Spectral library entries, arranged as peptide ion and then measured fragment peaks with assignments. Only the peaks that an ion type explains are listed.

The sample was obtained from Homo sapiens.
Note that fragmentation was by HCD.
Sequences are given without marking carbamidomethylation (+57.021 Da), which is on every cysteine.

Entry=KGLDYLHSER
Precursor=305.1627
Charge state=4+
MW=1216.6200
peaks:
[641.34,208][y5] [528.25,765][y4] [511.23,66][y4-NH3] [460.22,93][y7^2+] [451.21,214][y7-H2O^2+]
[414.24,170][b4] [402.70,228][y6^2+] [391.19,884][y3] [321.17,430][y5^2+] [312.17,86][y5-H2O^2+]
[299.21,279][b3] [281.20,100][b3-H2O] [279.10,83][DY internal] [264.63,1000][y4^2+] [255.62,219][y4-H2O^2+]
[251.15,194][LH internal] [251.10,266][DY-CO internal] [186.12,224][b2] [175.12,227][y1] [169.10,109][b2-NH3]
[168.11,93][b2-H2O] [136.08,694][immonium Y] [110.07,388][immonium H]
Confidence: very strong

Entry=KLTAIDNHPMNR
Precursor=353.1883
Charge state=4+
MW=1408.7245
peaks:
[654.32,38][y5] [517.26,1000][y4] [500.23,40][y4-NH3] [442.20,33][y7^2+] [433.68,69][y7-NH3^2+]
[420.20,23][y3] [414.27,293][b4] [396.26,72][b4-H2O] [386.28,41][a4] [367.14,83][DNH internal]
[343.23,20][b3] [327.66,23][y5^2+] [325.23,24][b3-H2O] [289.16,32][y2] [272.14,32][y2-NH3]
[252.11,38][NH internal] [242.19,70][b2] [225.16,29][b2-NH3] [224.18,31][b2-H2O] [214.19,21][a2]
[175.12,86][y1] [110.07,266][immonium H]
Confidence: very strong

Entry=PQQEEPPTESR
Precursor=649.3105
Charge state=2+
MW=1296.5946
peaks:
[1072.50,438][y9] [1055.47,167][y9-NH3] [1054.50,55][y9-H2O] [944.44,240][y8] [815.39,156][y7]
[686.35,1000][y6] [640.80,139][precursor-NH3^2+] [612.27,62][b5] [591.77,56][y10-H2O^2+] [589.30,42][y5]
[527.75,36][y9-H2O^2+] [483.22,99][b4] [354.18,121][b3] [343.68,40][y6^2+] [262.15,123][y2]
[226.12,408][b2] [198.13,61][a2] [175.12,20][y1]
Confidence: very strong